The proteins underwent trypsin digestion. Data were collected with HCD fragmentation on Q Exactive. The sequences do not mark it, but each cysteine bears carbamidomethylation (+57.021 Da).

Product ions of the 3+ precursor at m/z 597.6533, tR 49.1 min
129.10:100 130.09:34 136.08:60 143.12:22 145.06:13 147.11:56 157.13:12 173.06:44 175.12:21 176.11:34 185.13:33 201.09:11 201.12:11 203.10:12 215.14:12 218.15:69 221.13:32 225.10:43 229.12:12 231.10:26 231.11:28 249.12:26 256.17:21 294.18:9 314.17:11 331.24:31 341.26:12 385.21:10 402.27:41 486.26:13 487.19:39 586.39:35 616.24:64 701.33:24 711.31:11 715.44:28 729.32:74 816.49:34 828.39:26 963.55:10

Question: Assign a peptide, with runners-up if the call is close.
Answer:
#1 HSFDELVFTEALAIAK	very high

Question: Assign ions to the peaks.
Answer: 129.10 is y1-H2O | 729.32 is b6 | 218.15 is y2 | 616.24 is b5 | 147.11 is y1 | 225.10 is b2 | 402.27 is y4 | 487.19 is b4 | 586.39 is y6 | 816.49 is y8 | 130.09 is y1-NH3 | 185.13 is int(AL) | 221.13 is int(FT-CO) | 331.24 is y3 | 715.44 is y7 | 231.11 is int(FT-H2O) | 249.12 is int(FT) | 231.10 is int(TE) | 828.39 is b7 | 701.33 is a6 | 256.17 is int(ALA) | 203.10 is int(TE-CO) | 157.13 is int(AL-CO) | 314.17 is int(EAL) | 201.12 is y2-NH3 | 711.31 is b6-H2O | 201.09 is int(EA) | 385.21 is int(EALA) | 963.55 is y9